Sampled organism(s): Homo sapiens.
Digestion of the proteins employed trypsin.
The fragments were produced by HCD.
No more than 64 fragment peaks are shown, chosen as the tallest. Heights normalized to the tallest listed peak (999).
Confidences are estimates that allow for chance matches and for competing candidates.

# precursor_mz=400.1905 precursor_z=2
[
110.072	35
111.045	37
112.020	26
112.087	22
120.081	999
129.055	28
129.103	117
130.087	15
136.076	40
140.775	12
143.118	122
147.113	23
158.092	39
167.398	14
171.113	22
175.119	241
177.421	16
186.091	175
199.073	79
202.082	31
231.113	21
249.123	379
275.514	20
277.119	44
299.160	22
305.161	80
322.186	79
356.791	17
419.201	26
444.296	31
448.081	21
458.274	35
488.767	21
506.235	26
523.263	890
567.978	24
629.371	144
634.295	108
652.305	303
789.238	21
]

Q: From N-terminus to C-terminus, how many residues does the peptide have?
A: It contains 6 residues.

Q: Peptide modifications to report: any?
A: None to report.

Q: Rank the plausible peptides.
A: FESNFR
Probability correct: 0.95

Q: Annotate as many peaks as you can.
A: 175.119: y1+, 322.186: y2+, 523.263: y4+, 652.305: y5+, 277.119: b2+, 158.092: y1-NH3+, 305.161: y2-NH3+, 419.201: y3-NH3+, 506.235: y4-NH3+, 634.295: y5-H2O+, 249.123: a2+, 202.082: int. SN, 112.087: Imm-R-NH3, 120.081: Imm-F

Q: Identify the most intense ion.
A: m/z 120.081 represents Imm-F, namely the immonium ion of phenylalanine.

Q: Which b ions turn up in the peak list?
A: b2.